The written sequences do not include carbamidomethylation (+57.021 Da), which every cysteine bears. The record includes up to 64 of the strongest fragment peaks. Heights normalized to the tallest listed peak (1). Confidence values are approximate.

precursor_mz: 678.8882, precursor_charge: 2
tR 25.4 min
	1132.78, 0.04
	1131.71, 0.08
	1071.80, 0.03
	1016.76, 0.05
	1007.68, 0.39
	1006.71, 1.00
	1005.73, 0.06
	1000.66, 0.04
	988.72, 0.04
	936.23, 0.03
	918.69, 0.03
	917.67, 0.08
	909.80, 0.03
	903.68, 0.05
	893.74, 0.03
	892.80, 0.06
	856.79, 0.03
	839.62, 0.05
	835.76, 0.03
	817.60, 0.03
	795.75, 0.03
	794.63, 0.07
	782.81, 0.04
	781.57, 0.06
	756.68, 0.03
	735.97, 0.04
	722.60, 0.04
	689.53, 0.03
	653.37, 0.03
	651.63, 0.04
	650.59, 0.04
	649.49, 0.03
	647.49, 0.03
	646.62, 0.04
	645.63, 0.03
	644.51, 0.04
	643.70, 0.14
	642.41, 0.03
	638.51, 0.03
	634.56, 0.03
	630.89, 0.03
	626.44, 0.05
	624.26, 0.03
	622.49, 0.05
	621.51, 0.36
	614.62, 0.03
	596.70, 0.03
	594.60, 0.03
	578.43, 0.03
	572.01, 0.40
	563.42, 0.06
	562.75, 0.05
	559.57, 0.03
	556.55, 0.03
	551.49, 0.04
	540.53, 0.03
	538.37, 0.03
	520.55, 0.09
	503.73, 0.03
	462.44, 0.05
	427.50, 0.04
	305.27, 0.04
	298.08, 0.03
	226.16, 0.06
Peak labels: 794.63 y7, 1006.71 y9, 572.01 y10²⁺, 621.51 y11²⁺, 563.42 b5, 903.68 b8, 1016.76 b9, 1131.71 b10, 649.49 a6, 795.75 y7 iso1, 1007.68 y9 iso1, 1132.78 b10 iso1
Hits:
- DVK(+8)PDNLLLDAK(+8): 0.99
Mods: a heavy SILAC label on K3 and a heavy SILAC label on K12; Theoretical neutral mass: 1355.7631 Da; Error: -0.9 ppm; Explained intensity: 55%; Cleavages seen: 7 of 11; Protein: Serine/threonine-protein kinase 38-like (Stk38l, Q7TSE6); Location: 213-224; Protein's organism: Mus musculus; Measured neutral mass: 1355.762 Da; Order not shown by the fragments: P4-D5, N6-L8, A11-K12

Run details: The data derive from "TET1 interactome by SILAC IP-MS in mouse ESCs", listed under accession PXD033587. The sample was taken from Mus musculus. The sample: material: embryonic stem cells; silac mix: empty vector IP (light) vs Tet1 FLAG IP (heavy). enzyme=trypsin. The mass spectrometer used was LTQ Orbitrap Velos, with CID as the fragmentation method. MS2 resolution: low (0.5 m/z tolerance).